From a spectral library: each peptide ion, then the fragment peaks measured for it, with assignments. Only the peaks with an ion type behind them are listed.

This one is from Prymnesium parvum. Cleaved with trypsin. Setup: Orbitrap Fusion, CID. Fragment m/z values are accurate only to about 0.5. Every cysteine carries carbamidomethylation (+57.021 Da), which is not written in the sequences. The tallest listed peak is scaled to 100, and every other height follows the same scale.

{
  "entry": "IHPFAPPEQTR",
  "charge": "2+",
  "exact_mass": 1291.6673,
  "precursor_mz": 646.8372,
  "mz": [223.13, 234.11, 251.17, 330.13, 495.21, 521.83, 566.28, 590.28, 638.30, 727.50, 728.42, 1042.51, 1043.48],
  "abundance": [6, 13, 56, 4, 3, 11, 18, 22, 38, 26, 5, 100, 55],
  "annotation": ["a2+", "b2-NH3+", "b2+", "b3-H2O+", "b4+", "y9++", "b5+", "y10++", "precursor-H2O++", "y6+", "y6+ M+1", "y9+", "y9+ M+1"]
}
Confidence: very strong, 99%

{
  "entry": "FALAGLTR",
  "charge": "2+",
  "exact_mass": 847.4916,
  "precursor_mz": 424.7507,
  "mz": [175.14, 191.16, 201.05, 219.13, 276.20, 315.73, 332.15, 389.26, 403.22, 416.19, 446.33, 447.24, 460.17, 517.31, 518.33, 630.43, 631.40, 674.30, 701.44],
  "abundance": [8, 41, 5, 78, 16, 19, 45, 16, 73, 51, 100, 25, 6, 73, 20, 99, 50, 7, 4],
  "annotation": ["y1+", "a2+", "b2-H2O+", "b2+", "y2+", "y6++", "b3+", "y3+", "b4+", "precursor-H2O++", "y4+", "y4+ M+1", "b5+", "y5+", "y5+ M+1", "y6+", "y6+ M+1", "b7+", "y7+"]
}
Confidence: very strong, 99%